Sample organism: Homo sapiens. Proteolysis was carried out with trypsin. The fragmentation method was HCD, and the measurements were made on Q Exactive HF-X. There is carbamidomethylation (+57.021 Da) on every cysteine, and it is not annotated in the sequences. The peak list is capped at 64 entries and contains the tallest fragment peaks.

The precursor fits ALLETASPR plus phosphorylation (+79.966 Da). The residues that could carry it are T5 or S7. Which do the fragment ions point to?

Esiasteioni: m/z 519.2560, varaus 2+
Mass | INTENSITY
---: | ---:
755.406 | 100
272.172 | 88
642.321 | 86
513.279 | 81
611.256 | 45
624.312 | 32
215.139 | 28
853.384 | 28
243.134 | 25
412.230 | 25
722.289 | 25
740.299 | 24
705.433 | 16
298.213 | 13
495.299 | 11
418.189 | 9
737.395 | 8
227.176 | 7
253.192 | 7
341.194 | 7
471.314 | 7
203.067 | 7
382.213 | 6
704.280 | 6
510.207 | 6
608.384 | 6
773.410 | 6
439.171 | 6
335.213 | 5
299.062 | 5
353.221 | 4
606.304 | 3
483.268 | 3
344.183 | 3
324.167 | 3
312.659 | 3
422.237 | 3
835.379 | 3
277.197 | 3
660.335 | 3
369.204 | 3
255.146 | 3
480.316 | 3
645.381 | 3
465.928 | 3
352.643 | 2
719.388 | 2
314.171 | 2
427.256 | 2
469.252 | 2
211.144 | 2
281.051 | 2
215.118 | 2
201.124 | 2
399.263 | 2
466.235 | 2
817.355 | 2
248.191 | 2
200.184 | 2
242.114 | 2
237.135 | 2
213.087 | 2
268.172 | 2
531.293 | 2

Looking at y3 at 439.171 and y4 at 510.207, the match is with S7, not with T5. Assigned site S7: ALLETAS(+79.97)PR.

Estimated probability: 99%
Peak labels:
- int LE-CO, 215.139
- int LL, 227.176
- int LE, 243.134
- y2-NH3, 255.146
- y2, 272.172
- b3, 298.213
- y3-H3PO4, 341.194
- int LET, 344.183
- a4, 399.263
- y4-H3PO4, 412.230
- y7-H2O++, 418.189
- b4, 427.256
- y3, 439.171
- y4, 510.207
- y5-H3PO4, 513.279
- y5, 611.256
- y6-H3PO4, 642.321
- y6-H2O, 722.289
- y6, 740.299
- y7-H3PO4, 755.406
- y7-H2O, 835.379
- y7, 853.384